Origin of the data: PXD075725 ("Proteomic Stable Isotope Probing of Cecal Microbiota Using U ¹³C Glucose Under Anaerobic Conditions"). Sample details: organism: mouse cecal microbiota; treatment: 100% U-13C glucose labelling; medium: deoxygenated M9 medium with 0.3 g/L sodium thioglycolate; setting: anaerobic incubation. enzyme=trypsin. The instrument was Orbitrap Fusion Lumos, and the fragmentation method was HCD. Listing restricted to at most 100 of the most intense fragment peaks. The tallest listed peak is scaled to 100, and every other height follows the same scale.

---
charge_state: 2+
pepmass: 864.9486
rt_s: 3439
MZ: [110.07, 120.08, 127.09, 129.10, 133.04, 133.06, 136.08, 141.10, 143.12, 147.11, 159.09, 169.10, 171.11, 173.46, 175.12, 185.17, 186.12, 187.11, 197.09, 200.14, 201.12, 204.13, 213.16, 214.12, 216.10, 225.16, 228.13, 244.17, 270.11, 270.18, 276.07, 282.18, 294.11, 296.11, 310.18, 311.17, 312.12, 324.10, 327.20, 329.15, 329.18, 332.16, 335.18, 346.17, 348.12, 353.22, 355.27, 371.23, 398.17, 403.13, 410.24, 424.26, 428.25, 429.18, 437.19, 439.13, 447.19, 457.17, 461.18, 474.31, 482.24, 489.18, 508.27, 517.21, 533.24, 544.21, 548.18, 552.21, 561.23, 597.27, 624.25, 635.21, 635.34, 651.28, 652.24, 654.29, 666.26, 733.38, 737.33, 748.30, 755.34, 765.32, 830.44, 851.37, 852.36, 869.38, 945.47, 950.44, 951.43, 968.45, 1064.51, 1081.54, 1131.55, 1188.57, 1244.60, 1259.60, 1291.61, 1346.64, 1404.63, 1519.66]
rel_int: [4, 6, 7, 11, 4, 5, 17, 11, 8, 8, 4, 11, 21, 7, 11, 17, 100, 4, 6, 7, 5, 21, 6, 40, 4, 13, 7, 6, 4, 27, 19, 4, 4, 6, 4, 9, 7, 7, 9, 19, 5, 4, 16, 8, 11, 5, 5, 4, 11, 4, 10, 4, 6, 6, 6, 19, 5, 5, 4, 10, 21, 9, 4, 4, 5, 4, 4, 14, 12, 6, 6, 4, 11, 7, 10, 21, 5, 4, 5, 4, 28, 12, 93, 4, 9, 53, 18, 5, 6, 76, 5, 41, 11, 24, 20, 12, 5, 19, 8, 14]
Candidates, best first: {"VAVISAGWDPGSDSIVR": "high, 99%"}
Modified residues: none; Molecular formula: C76H121N21O25; Theoretical neutral mass: 1727.8842 Da; Mass error: -0.9 ppm; Measured neutral mass: 1727.883 Da; Order taken from the database: V1-A2, G11-D13, S14-V16
Ion assignments:
143.12: a2
159.09: immonium W
171.11: b2
175.12: y1
216.10: internal SAG
270.11: internal DPG
270.18: b3
329.18: internal ISAG
371.23: internal AVIS
474.31: y4
733.38: y7
830.44: y8
945.47: y9
1131.55: y10
1188.57: y11
1259.60: y12
1346.64: y13